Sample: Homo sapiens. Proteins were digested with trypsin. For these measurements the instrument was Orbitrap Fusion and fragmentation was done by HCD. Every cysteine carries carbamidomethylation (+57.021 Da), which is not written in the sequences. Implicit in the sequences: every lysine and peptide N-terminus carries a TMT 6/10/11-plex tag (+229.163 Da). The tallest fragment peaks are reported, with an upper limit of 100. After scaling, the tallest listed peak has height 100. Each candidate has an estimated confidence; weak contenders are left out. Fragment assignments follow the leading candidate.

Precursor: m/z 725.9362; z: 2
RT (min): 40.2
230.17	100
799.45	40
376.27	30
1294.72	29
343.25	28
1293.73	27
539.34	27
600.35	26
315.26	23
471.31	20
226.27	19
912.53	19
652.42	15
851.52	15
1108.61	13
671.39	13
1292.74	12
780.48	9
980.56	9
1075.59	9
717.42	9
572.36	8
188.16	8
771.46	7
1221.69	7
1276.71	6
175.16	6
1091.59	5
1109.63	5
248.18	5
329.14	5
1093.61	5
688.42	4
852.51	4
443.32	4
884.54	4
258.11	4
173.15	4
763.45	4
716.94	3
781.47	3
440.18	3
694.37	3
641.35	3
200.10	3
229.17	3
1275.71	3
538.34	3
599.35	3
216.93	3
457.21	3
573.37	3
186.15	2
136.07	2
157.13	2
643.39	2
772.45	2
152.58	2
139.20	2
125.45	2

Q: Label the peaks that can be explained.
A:
376.27	y1
539.34	y2
652.42	y3
780.48	y4
851.52	y5
980.56	y6
1108.61	y7
343.25	b1
471.31	b2
600.35	b3
671.39	b4
799.45	b5
912.53	b6
1075.59	b7
763.45	y4-17
1091.59	y7-17
315.26	a1
443.32	a2
572.36	a3
643.39	a4
884.54	a6
716.94	parent-18^2+
717.42	parent-17^2+
200.10	AQ internal
258.11	QE internal
329.14	QEA internal
136.07	imm Y
230.17	tag ion

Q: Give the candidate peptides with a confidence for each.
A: LQEAQLYK
Probability correct: 0.99
Not ruled out: none

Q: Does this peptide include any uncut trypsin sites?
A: None.

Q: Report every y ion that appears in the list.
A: y1, y2, y3, y4, y5, y6 and y7.

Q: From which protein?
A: Tetratricopeptide repeat protein 9C (TTC9C, Q8N5M4), residues 5 to 12.

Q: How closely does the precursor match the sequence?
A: Theory gives m/z 725.9371; the error is then -1.3 ppm.